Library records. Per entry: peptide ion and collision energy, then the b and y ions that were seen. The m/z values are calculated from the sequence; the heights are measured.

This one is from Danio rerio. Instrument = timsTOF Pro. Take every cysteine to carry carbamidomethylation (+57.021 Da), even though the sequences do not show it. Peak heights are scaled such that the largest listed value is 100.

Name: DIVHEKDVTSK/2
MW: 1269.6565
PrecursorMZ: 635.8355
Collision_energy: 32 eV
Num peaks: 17
229.1183 26 b2
234.1448 54 y2
328.1867 32 b3
335.1925 49 y3
434.2609 56 y4
465.2456 77 b4
549.2878 50 y5
594.2882 77 b5
677.3828 59 y6
722.3832 21 b6
806.4254 86 y7
837.4101 48 b7
936.4785 23 b8
943.4843 100 y8
1037.5262 42 b9
1042.5527 14 y9
1124.5582 52 b10

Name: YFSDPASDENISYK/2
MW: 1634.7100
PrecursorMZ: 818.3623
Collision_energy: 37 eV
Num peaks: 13
311.1390 62 b2
397.2082 100 y3
398.1711 71 b3
510.2922 63 y4
513.1980 90 b4
681.2878 56 b6
753.3777 18 y6
768.3199 28 b7
868.4047 11 y7
955.4367 15 y8
1026.4739 17 y9
1123.5266 45 y10
1325.5856 22 y12

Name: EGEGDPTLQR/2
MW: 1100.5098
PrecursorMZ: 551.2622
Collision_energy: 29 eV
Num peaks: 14
303.1775 88 y2
316.1139 31 b3
373.1354 66 b4
416.2616 67 y3
488.1623 29 b5
517.3093 100 y4
585.2151 17 b6
614.3621 80 y5
686.2628 7 b7
729.3890 19 y6
786.4105 26 y7
799.3469 31 b8
915.4531 29 y8
972.4745 20 y9

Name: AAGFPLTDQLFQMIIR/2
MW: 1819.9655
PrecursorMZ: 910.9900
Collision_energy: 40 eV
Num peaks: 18
200.1030 100 b3
288.2030 69 y2
347.1714 51 b4
401.2871 27 y3
444.2242 12 b5
532.3276 12 y4
557.3082 22 b6
658.3559 22 b7
660.3862 81 y5
807.4545 61 y6
901.4414 49 b9
920.5386 41 y7
1014.5255 57 b10
1048.5972 51 y8
1163.6241 28 y9
1264.6719 22 y10
1289.6525 27 b12
1474.8086 48 y12

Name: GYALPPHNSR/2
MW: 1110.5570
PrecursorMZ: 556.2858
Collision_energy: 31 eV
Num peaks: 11
221.0921 4 b2
262.1510 6 y2
292.1292 37 b3
376.1939 11 y3
405.2133 7 b4
502.2660 1 b5
513.2528 21 y4
610.3056 29 y5
707.3583 100 y6
820.4424 10 y7
891.4796 9 y8

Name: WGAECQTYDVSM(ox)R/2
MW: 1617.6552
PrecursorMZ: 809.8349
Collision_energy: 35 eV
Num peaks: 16
244.1080 50 b2
315.1452 38 b3
322.1544 43 y2
409.1864 51 y3
444.1878 54 b4
508.2548 43 y4
604.2184 26 b5
623.2817 100 y5
732.2770 54 b6
786.3451 89 y6
833.3246 58 b7
887.3928 36 y7
1015.4513 21 y8
1111.4149 14 b9
1175.4819 12 y9
1304.5245 38 y10

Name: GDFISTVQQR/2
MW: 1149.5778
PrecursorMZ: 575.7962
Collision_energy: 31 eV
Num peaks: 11
303.1775 13 y2
320.1241 77 b3
431.2361 23 y3
433.2082 24 b4
530.3045 27 y4
621.2878 16 b6
631.3522 100 y5
718.3842 95 y6
831.4683 71 y7
848.4149 19 b8
978.5367 11 y8

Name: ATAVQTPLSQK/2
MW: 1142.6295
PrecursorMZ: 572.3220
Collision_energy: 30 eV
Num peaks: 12
244.1292 17 b3
275.1714 21 y2
343.1976 29 b4
362.2034 46 y3
475.2875 58 y4
572.3038 21 b6
572.3402 81 y5
669.3566 5 b7
673.3879 100 y6
801.4465 49 y7
900.5149 34 y8
971.5520 18 y9

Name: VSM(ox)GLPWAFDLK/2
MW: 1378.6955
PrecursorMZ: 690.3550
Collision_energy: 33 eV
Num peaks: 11
334.1431 62 b3
375.2238 96 y3
391.1646 96 b4
504.2487 19 b5
522.2922 21 y4
593.3293 60 y5
779.4086 21 y6
876.4614 100 y7
989.5455 19 y8
1046.5669 19 y9
1193.6023 44 y10